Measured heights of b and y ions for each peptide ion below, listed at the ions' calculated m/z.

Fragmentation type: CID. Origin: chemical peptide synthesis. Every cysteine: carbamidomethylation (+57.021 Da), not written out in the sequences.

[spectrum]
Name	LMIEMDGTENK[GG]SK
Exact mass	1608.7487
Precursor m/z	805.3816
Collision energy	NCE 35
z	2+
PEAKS
234.145  30 y2
245.132  130 b2
358.216  120 b3
476.283  140 y3
487.258  240 b4
496.736  10 y8++
562.256  140 y9++
590.326  420 y4
618.299  210 b5
626.777  130 y10++
683.319  730 y11++
688.813  20 b11++
719.368  320 y5
732.329  30 b12++
733.326  340 b6
748.840  550 y12++
790.347  50 b7
820.416  170 y6
877.437  1000 y7
891.395  70 b8
992.464  860 y8
1020.438  70 b9
1123.505  690 y9
1134.481  40 b10
1252.547  410 y10
1365.631  150 y11
1376.618  120 b11
1463.651  70 b12

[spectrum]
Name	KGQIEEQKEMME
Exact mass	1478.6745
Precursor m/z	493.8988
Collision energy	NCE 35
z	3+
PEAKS
148.060  50 y1
279.101  40 y2
398.172  10 y6++
407.209  20 b7++
410.141  10 y3
427.266  20 b4
462.694  20 y7++
471.256  40 b8++
535.777  20 b9++
539.184  10 y4
556.309  30 b5
601.298  150 b10++
647.786  40 y10++
667.279  1000 y5
676.297  10 y11++
685.352  20 b6
795.338  10 y6
813.410  20 b7

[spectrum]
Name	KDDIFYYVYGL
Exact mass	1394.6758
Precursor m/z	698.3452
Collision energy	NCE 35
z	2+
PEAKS
244.129  20 b2
352.187  470 y3
451.255  270 y4
472.240  290 b4
473.221  70 b7++
522.755  70 b8++
604.287  170 b9++
614.318  600 y5
619.309  450 b5
632.798  390 b10++
777.382  330 y6
782.372  710 b6
924.450  280 y7
945.435  410 b7
1044.504  1000 b8
1152.561  20 y9
1207.567  490 b9
1264.589  120 b10

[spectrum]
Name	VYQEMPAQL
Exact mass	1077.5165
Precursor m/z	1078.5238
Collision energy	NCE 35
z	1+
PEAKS
428.250  910 y4
520.240  50 b4
559.291  160 y5
651.281  370 b5
688.333  70 y6
748.333  60 b6
816.392  140 y7
819.371  200 b7
947.429  1000 b8
979.455  20 y8

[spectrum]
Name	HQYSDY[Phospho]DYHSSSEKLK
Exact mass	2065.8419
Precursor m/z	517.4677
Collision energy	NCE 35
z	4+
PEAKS
147.113  20 y1
194.650  10 y3++
202.127  20 y5+++
215.098  50 b3++
258.614  150 b4++
259.171  40 y4++
260.197  90 y2
266.125  260 b2
302.687  60 y5++
305.835  60 y8+++
316.127  50 b5++
346.203  20 y6++
360.189  430 y9+++
388.292  150 y3
389.719  200 y7++
398.531  80 y10+++
429.188  580 b3
430.480  330 b9+++
437.642  170 b6++
458.248  410 y8++
459.491  80 b10+++
479.541  740 y11+++
488.501  160 b11+++
495.155  290 b7++
539.780  570 y9++
546.894  300 y13+++
560.526  10 b13+++
597.293  650 y10++
601.249  360 y14+++
603.225  40 b14+++
604.366  90 y5
631.247  440 b5
640.919  160 b15+++
643.935  80 y15+++
645.217  70 b9++
688.733  60 b10++
691.398  90 y6
718.808  830 y11++
732.249  40 b11++
775.765  50 b12++
776.322  1000 y12++
778.430  140 y7
819.838  180 y13++
840.286  30 b13++
874.277  50 b6
904.333  40 b14++
989.304  100 b7
1078.553  20 y9